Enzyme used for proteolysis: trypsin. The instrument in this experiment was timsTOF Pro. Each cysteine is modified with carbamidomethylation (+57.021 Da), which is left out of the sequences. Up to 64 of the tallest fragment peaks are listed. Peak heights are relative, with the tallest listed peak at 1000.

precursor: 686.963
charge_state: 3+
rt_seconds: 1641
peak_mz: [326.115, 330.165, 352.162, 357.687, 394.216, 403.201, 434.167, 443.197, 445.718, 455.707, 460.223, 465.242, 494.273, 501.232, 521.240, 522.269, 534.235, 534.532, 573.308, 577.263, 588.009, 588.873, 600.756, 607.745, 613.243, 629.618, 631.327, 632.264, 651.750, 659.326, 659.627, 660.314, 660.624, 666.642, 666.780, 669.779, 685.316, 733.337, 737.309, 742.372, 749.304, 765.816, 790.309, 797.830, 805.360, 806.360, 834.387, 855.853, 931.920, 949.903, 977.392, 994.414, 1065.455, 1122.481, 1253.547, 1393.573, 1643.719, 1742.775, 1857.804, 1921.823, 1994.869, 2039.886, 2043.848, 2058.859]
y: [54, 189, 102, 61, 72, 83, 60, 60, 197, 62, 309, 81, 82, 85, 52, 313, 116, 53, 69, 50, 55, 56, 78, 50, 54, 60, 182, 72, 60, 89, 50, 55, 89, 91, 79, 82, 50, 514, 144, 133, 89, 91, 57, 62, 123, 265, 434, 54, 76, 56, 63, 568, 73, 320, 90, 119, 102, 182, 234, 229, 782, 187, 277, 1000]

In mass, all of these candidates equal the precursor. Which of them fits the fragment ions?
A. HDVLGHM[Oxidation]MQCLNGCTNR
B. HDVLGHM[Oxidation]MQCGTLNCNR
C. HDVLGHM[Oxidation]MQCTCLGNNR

C
Matches (b and y ions) = 14 for A, 13 for B and 17 for C.

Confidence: 98%
Annotation: {"y3": 403.201, "y4": 460.223, "y5": 573.308, "y6": 733.337, "y7": 834.387, "y8": 994.414, "y9": 1122.481, "y13²⁺": 797.830, "y16": 1921.823, "b3": 352.162, "b4": 465.242, "b5": 522.269, "b6": 659.326, "b6²⁺": 330.165, "b7": 806.360, "b9": 1065.455, "b10²⁺": 613.243, "y4-NH3": 443.197, "y8-NH3": 977.392, "y13-CH4SO²⁺": 765.816, "y14-CH4SO": 1643.719, "y15-CH4SO": 1742.775, "y16-CH4SO": 1857.804, "a5": 494.273, "a6": 631.327, "precursor": 2058.859}